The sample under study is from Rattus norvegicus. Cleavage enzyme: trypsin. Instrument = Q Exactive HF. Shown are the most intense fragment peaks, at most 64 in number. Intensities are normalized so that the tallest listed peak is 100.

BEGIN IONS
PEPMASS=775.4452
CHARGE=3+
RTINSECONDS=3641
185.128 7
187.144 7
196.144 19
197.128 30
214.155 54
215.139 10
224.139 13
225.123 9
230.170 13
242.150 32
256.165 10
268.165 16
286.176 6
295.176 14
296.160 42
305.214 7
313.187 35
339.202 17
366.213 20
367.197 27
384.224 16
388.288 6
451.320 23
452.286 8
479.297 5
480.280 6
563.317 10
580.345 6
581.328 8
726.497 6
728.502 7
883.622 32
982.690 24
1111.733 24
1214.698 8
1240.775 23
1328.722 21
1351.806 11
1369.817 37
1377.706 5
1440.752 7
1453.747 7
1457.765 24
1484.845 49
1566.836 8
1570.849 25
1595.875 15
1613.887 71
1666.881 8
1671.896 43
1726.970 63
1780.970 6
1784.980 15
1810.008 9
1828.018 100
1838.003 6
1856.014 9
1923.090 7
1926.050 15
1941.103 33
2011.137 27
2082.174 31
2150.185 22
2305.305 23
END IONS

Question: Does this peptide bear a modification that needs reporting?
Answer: Yes - a TMTpro tag on K14 and a TMTpro tag on K15.

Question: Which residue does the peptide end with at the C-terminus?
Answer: K = lysine.

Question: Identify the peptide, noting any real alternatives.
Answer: QLAALTLEDEEEVK(tmtpro)K(tmtpro) (confident)

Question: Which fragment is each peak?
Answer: int(LA) 185.128; int(LT-CO) 187.144; int(LT-H2O) 197.128; a2 214.155; int(LT) 215.139; b2-H2O 224.139; b2-NH3 225.123; b2 242.150; int(LAA) 256.165; int(ALT-H2O) 268.165; int(ALT) 286.176; b3-H2O 295.176; b3-NH3 296.160; whole tag 305.214; b3 313.187; b4-H2O 366.213; b4-NH3 367.197; b4 384.224; y1 451.320; b5-H2O 479.297; b5-NH3 480.280; b6-H2O 580.345; b6-NH3 581.328; y2 883.622; y3 982.690; y4 1111.733; y5 1240.775; y6-H2O 1351.806; y6 1369.817; y7 1484.845; y8-H2O 1595.875; y8 1613.887; y9 1726.970; y10-H2O 1810.008; y10 1828.018; y11-H2O 1923.090; y11 1941.103